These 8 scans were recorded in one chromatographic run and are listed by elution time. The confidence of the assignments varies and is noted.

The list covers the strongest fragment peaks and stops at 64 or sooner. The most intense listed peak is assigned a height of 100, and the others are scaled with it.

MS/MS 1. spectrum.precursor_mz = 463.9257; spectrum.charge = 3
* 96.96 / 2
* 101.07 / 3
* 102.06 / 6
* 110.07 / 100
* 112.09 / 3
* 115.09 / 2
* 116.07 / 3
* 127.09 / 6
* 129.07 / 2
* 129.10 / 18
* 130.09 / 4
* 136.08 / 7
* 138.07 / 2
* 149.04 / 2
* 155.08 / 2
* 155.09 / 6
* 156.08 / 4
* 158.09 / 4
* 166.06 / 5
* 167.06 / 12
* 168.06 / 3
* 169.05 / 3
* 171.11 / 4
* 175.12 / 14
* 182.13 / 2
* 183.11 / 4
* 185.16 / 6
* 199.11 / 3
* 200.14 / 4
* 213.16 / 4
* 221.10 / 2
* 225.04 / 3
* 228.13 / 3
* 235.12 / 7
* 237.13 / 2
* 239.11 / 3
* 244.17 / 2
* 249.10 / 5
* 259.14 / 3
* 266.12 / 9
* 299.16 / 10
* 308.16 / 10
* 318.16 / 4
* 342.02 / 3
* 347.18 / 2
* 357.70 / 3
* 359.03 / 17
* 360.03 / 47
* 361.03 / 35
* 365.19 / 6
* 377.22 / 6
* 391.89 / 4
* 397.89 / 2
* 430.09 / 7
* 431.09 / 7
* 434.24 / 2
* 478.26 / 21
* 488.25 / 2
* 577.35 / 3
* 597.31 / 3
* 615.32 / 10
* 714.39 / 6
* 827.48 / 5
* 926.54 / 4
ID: TPHQVLVHTTTR
Assignment confidence: 0.99
Chemical formula: C60H100N20O18
Explained intensity: 53%
Observed mass: 1388.755 Da
Termini: one end was not made by the enzyme
Fragment ions:
110.07 → imm(H)
478.26 → y4
175.12 → y1
615.32 → y5
308.16 → y5++
299.16 → y5-H2O++
266.12 → internal HQ
235.12 → internal PH
714.39 → y6
365.19 → internal HQV
377.22 → y3
185.16 → internal VL-CO
827.48 → y7
158.09 → y1-NH3
213.16 → internal VL
200.14 → internal QV-CO
318.16 → b3-H2O
171.11 → a2
926.54 → y8
101.07 → imm(Q)
239.11 → internal HT
597.31 → y5-H2O
199.11 → b2
112.09 → imm(R-NH3)
228.13 → internal QV
259.14 → y2-NH3
357.70 → y6++
397.89 → y10+++
221.10 → internal HT-H2O
237.13 → internal VH

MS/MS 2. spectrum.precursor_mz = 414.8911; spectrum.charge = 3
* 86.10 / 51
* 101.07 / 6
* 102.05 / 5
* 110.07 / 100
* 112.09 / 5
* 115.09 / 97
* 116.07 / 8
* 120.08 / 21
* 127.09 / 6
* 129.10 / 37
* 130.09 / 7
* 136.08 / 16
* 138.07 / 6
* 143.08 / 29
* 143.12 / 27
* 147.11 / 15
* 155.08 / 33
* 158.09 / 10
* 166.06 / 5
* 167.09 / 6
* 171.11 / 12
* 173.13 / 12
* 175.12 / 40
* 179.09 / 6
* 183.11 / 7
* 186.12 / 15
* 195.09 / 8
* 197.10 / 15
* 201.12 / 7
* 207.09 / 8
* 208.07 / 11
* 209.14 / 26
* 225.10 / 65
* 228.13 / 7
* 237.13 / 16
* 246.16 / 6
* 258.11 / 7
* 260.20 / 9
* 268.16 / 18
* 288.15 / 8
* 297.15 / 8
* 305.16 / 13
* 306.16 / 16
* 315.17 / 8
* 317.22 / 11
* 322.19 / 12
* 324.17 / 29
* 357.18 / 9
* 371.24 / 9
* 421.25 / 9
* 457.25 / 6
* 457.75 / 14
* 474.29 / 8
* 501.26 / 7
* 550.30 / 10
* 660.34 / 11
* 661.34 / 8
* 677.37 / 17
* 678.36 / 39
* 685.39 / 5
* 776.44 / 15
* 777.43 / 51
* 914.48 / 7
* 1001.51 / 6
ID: AAVSHVQQ[Deamidated]VFR
Assignment confidence: 0.95
Chemical formula: C55H87N17O16
Explained intensity: 64%
Observed mass: 1241.651 Da
Fragment ions:
110.07 → imm(H)
115.09 → a2
225.10 → internal SH
777.43 → y6
175.12 → y1
678.36 → y5
143.08 → b2
324.17 → internal VSH
143.12 → internal AV-CO
209.14 → internal HV-CO
120.08 → imm(F)
237.13 → internal HV
306.16 → internal VSH-H2O
197.10 → internal SH-CO
457.75 → y7++
305.16 → y2-NH3
171.11 → internal AV
322.19 → y2
158.09 → y1-NH3
550.30 → y4
421.25 → y3
357.18 → internal VQQ[Deamidated]
207.09 → internal SH-H2O
501.26 → y8++
914.48 → y7
258.11 → internal QQ[Deamidated]
228.13 → internal VQ
1001.51 → y8
101.07 → imm(Q)
112.09 → imm(R-NH3)

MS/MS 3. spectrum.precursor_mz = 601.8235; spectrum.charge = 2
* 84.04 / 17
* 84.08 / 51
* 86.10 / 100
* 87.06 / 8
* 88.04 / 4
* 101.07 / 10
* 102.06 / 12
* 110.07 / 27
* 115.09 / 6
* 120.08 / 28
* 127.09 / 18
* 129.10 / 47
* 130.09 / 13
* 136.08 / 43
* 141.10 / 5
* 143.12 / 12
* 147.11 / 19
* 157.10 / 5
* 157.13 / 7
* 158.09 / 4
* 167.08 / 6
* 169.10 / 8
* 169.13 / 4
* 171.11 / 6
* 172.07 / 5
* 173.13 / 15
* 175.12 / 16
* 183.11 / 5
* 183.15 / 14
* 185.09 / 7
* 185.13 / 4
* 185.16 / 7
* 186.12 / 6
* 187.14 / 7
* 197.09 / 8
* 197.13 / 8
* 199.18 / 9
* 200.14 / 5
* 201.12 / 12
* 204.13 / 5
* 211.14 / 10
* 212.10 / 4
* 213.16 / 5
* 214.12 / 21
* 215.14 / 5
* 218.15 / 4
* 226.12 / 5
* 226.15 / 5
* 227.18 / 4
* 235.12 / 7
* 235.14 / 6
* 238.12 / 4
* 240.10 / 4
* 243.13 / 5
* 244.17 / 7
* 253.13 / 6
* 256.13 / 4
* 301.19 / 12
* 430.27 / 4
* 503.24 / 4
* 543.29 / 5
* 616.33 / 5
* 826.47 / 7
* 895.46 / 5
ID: VNYPIISD[Carbamidomethyl]PK
Assignment confidence: 0.75
Observed mass: 1201.632 Da
Fragment ions:
86.10 → imm(L/I)
84.08 → imm(K-NH3)
129.10 → y1-H2O
136.08 → imm(Y)
214.12 → b2
147.11 → y1
130.09 → y1-NH3
87.06 → imm(N)
197.09 → b2-NH3
244.17 → y2
826.47 → y7
186.12 → a2
226.15 → y2-H2O
616.33 → y5
543.29 → y9-H2O++
503.24 → y4

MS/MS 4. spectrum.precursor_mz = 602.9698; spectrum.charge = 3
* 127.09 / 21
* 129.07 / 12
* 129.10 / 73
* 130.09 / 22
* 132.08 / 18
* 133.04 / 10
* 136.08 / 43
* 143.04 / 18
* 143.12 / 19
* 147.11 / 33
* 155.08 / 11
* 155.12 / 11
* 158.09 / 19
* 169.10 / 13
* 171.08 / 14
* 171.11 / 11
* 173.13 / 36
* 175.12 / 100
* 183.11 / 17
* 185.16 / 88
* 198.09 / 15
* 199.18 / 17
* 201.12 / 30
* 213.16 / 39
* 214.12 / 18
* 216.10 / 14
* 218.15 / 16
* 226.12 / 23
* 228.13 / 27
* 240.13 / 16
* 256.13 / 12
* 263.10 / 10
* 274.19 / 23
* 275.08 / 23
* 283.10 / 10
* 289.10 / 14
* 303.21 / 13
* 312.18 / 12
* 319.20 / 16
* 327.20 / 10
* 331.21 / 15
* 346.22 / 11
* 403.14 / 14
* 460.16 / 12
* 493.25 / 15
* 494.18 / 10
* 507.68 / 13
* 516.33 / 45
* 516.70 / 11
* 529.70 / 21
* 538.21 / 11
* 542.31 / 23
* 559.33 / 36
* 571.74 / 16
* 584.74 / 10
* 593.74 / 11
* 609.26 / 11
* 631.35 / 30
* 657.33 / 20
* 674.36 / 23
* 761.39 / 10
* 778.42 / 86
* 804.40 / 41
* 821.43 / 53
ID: IVNC[Carbamidomethyl]QGNTVFDNK[Carbamyl]VR
Assignment confidence: 0.90
Chemical formula: C75H123N25O25S
Explained intensity: 34%
Observed mass: 1805.888 Da
Fragment ions:
175.12 → y1
185.16 → a2
821.43 → y6
804.40 → y6-NH3
213.16 → b2
559.33 → y4
674.36 → y5
542.31 → y4-NH3
274.19 → y2
657.33 → y5-NH3
158.09 → y1-NH3
403.14 → internal NC[Carbamidomethyl]Q
460.16 → internal NC[Carbamidomethyl]QG
133.04 → imm(C(cam))
327.20 → b3

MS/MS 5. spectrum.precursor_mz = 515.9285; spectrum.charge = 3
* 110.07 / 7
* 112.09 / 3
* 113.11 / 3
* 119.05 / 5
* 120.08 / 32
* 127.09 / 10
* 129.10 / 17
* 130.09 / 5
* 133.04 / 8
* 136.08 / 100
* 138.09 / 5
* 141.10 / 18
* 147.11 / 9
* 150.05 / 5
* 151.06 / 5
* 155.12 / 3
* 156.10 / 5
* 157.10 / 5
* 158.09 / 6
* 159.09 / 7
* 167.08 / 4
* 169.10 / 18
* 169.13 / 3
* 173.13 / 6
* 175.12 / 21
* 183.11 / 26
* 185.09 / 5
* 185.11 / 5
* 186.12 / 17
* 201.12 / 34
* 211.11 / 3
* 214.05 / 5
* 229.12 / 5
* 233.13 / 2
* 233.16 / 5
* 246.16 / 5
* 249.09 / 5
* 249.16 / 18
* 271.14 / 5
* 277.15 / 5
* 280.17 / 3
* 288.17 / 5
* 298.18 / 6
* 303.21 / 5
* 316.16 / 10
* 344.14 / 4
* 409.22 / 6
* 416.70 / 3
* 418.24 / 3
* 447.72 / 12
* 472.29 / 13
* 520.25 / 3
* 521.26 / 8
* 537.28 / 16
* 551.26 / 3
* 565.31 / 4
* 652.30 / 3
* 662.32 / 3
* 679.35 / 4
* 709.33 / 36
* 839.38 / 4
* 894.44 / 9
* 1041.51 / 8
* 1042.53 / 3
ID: EVYLFK[Carbamidomethyl]GDQYAR
Assignment confidence: 0.75
Observed mass: 1544.764 Da
Fragment ions:
136.08 → imm(Y)
709.33 → y6
201.12 → a2
120.08 → imm(F)
175.12 → y1
249.16 → internal YL-CO
537.28 → y4
447.72 → y7++
894.44 → y7
521.26 → y8++
1041.51 → y8
158.09 → y1-NH3
409.22 → y3
229.12 → b2
246.16 → y2
277.15 → internal YL
652.30 → y5
211.11 → b2-H2O
520.25 → y4-NH3
112.09 → imm(R-NH3)

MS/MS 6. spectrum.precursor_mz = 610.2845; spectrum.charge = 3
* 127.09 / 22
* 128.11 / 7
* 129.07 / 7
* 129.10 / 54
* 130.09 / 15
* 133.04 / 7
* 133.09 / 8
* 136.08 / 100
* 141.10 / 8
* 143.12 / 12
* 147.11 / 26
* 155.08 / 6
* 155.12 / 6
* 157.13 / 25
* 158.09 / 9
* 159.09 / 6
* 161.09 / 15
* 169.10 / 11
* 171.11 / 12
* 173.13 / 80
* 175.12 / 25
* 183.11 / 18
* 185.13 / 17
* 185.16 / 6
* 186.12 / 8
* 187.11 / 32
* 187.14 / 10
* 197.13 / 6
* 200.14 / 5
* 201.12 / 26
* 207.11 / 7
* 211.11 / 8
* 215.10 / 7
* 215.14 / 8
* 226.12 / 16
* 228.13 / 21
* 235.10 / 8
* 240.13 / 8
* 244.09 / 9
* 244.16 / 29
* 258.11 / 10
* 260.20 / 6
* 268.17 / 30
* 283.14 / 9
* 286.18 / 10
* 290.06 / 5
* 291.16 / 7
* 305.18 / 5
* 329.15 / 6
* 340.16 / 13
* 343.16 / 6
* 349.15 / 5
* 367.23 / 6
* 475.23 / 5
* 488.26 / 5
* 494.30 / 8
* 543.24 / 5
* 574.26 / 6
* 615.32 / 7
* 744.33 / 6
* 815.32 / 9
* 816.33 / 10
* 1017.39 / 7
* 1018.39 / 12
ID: DVQEAC[Carbamidomethyl]VYDQYTLPK
Assignment confidence: 0.65
Observed mass: 1827.832 Da
Fragment ions:
136.08 → imm(Y)
129.10 → y1-H2O
187.11 → a2
244.16 → y2
147.11 → y1
130.09 → y1-NH3
215.10 → b2
133.04 → imm(C(cam))
329.15 → internal QEA
343.16 → b3
543.24 → b5

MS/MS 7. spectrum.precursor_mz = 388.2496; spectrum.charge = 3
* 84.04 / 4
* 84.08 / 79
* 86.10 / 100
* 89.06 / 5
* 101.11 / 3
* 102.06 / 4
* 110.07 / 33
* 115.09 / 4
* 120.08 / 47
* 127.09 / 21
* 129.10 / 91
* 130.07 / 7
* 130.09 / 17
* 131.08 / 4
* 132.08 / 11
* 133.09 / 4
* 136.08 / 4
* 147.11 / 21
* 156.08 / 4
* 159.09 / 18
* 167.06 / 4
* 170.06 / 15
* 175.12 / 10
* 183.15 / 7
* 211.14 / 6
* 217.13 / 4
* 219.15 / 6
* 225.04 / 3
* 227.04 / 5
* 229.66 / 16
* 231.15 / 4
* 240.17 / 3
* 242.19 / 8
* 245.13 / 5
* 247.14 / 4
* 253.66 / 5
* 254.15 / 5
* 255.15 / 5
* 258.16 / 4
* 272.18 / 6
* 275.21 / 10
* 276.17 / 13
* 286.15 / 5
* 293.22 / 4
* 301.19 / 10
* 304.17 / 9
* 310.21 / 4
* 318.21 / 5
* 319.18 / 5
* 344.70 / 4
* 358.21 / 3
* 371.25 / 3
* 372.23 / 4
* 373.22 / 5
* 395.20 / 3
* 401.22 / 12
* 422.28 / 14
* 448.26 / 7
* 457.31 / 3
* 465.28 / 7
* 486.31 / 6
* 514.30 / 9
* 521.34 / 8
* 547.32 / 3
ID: IKFPLVFK[Carbamyl]K
Assignment confidence: 0.90
Chemical formula: C59H95N13O11
Explained intensity: 56%
Observed mass: 1161.727 Da
Fragment ions:
86.10 → imm(L/I)
129.10 → y1-H2O
84.08 → imm(K-NH3)
120.08 → imm(F)
147.11 → y1
130.09 → y1-NH3
301.19 → y2-NH3
242.19 → b2
448.26 → y3-NH3
465.28 → y3
486.31 → b4
318.21 → y2
373.22 → internal KFP
372.23 → b3-NH3
310.21 → internal PLV
371.25 → b3-H2O
547.32 → y4-NH3
101.11 → imm(K)
358.21 → internal FPL

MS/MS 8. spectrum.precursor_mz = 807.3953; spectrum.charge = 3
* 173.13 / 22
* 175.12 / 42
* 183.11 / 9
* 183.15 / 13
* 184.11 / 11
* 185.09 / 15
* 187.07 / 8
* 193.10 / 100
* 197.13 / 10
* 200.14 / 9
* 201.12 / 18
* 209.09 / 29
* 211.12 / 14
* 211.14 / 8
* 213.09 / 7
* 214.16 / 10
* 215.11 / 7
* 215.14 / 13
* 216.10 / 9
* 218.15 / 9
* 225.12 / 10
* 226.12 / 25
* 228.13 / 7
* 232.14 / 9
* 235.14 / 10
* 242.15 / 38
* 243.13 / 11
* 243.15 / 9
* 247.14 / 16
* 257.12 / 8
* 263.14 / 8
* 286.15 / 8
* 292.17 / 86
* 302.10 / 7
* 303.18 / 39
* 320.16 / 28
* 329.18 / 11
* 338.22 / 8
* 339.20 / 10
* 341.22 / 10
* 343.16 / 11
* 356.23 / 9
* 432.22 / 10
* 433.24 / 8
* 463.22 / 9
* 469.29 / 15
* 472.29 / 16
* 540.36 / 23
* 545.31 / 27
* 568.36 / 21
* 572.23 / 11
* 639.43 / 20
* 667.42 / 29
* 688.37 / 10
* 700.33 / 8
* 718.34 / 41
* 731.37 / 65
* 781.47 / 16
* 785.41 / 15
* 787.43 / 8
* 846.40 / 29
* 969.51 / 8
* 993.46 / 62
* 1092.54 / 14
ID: ARLQVVNC[Carbamidomethyl]N[Deamidated]GNTVFDGELEAGR
Assignment confidence: 0.70
Close rivals: ARLQVVNC[Carbamidomethyl]NGNTVFDGELEAGR via the M+1 peak (confidence 0.15); ARLQVVNC[Carbamidomethyl]NGN[Deamidated]TVFDGELEAGR (confidence 0.10)
Observed mass: 2419.164 Da
Fragment ions under the best match:
731.37 → y7
993.46 → y9
175.12 → y1
303.18 → y3
846.40 → y8
667.42 → b6
545.31 → y5
540.36 → a5
568.36 → b5
639.43 → a6
781.47 → b7
469.29 → b4
211.12 → b2-NH3
1092.54 → y10
432.22 → y4
235.14 → b4++
232.14 → y2
463.22 → internal TVFD
286.15 → y3-NH3
215.11 → y2-NH3
302.10 → internal DGE

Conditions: For digestion, trypsin was used. Peptide fragmentation: HCD.